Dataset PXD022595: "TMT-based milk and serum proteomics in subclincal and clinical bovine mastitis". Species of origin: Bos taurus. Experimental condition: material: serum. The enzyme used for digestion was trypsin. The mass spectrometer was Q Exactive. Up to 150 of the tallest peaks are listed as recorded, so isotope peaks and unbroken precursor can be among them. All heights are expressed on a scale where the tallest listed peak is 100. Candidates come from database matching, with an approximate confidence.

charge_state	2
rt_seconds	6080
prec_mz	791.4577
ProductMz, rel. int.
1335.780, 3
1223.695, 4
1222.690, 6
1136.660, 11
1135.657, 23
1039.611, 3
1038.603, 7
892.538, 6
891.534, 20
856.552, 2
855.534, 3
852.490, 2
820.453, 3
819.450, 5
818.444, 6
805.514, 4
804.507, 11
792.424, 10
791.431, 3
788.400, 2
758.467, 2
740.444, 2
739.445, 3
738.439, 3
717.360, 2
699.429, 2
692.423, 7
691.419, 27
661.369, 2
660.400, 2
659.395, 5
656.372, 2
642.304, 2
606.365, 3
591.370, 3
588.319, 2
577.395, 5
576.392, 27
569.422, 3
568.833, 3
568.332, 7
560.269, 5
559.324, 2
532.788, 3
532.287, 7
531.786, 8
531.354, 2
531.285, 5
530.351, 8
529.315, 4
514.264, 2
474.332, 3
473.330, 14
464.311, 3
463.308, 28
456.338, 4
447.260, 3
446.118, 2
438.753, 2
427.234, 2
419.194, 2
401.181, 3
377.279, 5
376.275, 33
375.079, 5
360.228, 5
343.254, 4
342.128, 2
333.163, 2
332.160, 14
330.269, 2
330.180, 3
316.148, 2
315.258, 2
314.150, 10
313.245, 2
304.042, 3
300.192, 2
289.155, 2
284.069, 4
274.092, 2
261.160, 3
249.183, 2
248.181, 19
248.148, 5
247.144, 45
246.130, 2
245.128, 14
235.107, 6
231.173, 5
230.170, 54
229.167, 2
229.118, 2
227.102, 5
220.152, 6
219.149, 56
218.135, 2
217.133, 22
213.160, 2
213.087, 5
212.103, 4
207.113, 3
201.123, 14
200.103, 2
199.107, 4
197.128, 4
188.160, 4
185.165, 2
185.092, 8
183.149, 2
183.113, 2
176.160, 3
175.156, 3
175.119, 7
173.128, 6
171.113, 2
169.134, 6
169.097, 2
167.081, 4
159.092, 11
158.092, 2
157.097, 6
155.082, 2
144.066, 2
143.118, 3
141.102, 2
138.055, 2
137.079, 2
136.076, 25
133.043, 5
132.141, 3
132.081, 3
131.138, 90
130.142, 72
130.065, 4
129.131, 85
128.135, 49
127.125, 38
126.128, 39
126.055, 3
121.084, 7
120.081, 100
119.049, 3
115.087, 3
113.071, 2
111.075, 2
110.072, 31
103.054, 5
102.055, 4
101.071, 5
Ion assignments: 120.081 [imm. F]; 121.084 [imm. F iso1]; 126.128 [reporter ion]; 127.125 [reporter ion]; 128.135 [reporter ion]; 129.131 [reporter ion]; 130.142 [reporter ion]; 131.138 [reporter ion]; 132.141 [reporter ion iso1]; 157.097 [int(SP-CO)]; 167.081 [int(SP-H2O)]; 173.128 [int(LS-CO)]; 183.113 [int(LS-H2O)]; 185.092 [int(SP)]; 185.165 [int(VL-CO)]; 201.123 [int(LS)]; 207.113 [int(FS-CO)]; 213.160 [int(VL)]; 217.133 [int(PF-CO)]; 218.135 [int(PF-CO) iso1]; 219.149 [a2]; 220.152 [a2 iso1]; 229.118 [int(LD)]; 230.170 [cleaved tag]; 231.173 [cleaved tag iso1]; 235.107 [int(FS)]; 245.128 [int(PF)]; 246.130 [int(PF) iso1]; 247.144 [b2]; 248.148 [b2 iso1]; 300.192 [int(VLS)]; 314.150 [int(SPF-H2O)]; 316.148 [int(SLD)]; 332.160 [int(SPF)]; 333.163 [int(SPF) iso1]; 360.228 [b3]; 376.275 [y1]; 377.279 [y1 iso1]; 419.194 [int(SPFS)]; 447.260 [b4]; 463.308 [y2]; 464.311 [y2 iso1]; 559.324 [y8-H2O^2]; 560.269 [int(PFSLD)]; 568.332 [y8^2]; 568.833 [y8^2 iso1]; 576.392 [y3]; 577.395 [y3 iso1]; 691.419 [y4]; 692.423 [y4 iso1]; 804.507 [y5]; 805.514 [y5 iso1]; 891.534 [y6]; 892.538 [y6 iso1]; 1038.603 [y7]; 1039.611 [y7 iso1]; 1135.657 [y8]; 1136.660 [y8 iso1]; 1222.690 [y9]; 1223.695 [y9 iso1]; 1335.780 [y10]
Putative peptide: FVLSPFSLDLSK(+229.16)
Reliability: confident
Alternative assignments: none
Mods: a TMT 6/10/11-plex tag on K12
Error: -0.5 ppm
Explained intensity: 73%
Backbone bonds with an ion: 10 of 11
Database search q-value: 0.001
From protein: Complement component 4A (C4A, A0AAA9S3H4)
Organism: Bos taurus
Observed mass: 1580.901 Da